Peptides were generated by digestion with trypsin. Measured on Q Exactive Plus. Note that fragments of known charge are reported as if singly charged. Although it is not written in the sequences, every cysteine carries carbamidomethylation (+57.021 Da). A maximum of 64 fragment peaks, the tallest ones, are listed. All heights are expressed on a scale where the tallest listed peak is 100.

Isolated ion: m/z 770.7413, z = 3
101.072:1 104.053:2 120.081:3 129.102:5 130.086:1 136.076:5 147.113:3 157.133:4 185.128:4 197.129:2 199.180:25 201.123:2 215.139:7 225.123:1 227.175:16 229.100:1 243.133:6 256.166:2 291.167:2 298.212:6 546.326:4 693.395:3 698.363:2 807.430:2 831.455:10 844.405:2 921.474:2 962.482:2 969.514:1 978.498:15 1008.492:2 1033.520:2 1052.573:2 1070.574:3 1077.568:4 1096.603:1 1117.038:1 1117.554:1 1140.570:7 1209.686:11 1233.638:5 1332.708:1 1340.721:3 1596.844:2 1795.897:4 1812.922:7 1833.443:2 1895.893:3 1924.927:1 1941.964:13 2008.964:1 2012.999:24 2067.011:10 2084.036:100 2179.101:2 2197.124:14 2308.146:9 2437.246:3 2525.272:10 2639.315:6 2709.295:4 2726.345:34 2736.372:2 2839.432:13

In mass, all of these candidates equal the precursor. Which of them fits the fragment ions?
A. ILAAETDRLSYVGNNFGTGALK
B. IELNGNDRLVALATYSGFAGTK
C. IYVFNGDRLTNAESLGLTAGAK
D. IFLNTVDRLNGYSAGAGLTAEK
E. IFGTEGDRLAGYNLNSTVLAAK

Option A: ILAAETDRLSYVGNNFGTGALK. The b and y ion matches total 18 for A, 3 for B, 2 for C, 2 for D and 3 for E.

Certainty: firm, 99%
Assignments: 2084.036 [y20] | 199.180 [a2] | 2012.999 [y19] | 227.175 [b2] | 978.498 [y10] | 2197.124 [y21] | 1941.964 [y18] | 2067.011 [y20-NH3] | 1812.922 [y17] | 298.212 [b3] | 129.102 [y1-H2O] | 1233.638 [b11] | 136.076 [Imm-Y] | 157.133 [LA-CO internal] | 185.128 [LA internal] | 546.326 [y6] | 1795.897 [y17-NH3] | 1077.568 [y11] | 147.113 [y1] | 1070.574 [b10] | 693.395 [y7] | 120.081 [Imm-F] | 921.474 [y9] | 1596.844 [y15] | 807.430 [y8] | 201.123 [LS internal] | 256.166 [LAA internal] | 1033.520 [y20-H2O++] | 962.482 [y18-H2O++] | 2179.101 [y21-H2O] | 1052.573 [b10-H2O] | 130.086 [y1-NH3] | 1332.708 [b12] | 1924.927 [y18-NH3]